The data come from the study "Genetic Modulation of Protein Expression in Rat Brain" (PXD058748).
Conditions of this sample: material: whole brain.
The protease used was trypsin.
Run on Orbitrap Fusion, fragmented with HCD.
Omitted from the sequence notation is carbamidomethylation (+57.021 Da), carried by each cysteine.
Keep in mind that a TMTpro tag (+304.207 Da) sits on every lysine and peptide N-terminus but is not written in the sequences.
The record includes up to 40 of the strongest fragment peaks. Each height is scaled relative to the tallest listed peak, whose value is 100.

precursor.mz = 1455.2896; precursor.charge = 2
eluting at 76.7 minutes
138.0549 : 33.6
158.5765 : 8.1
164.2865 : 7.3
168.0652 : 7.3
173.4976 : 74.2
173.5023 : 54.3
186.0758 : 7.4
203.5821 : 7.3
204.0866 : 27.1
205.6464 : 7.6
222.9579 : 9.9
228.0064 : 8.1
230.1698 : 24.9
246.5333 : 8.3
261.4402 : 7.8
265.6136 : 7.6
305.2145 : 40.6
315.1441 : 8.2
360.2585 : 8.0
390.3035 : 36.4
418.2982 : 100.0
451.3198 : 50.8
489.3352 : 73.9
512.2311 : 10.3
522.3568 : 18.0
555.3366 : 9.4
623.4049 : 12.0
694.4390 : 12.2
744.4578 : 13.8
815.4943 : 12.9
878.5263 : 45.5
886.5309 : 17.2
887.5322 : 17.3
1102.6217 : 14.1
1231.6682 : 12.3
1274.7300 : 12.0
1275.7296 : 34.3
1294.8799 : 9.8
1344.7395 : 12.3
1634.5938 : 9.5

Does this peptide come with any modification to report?
None to report.

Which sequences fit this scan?
IAPSAAASQELYEPGLEPSATAK
Chance of being right: 0.99

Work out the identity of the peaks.
intact tag 305.2145
a1 390.3035
b1 418.2982
y1 451.3198
b2 489.3352
y2 522.3568
y3 623.4049
y4 694.4390
b5 744.4578
b6 815.4943
y6 878.5263
b7 886.5309
b7 isotope 887.5322
y10 1274.7300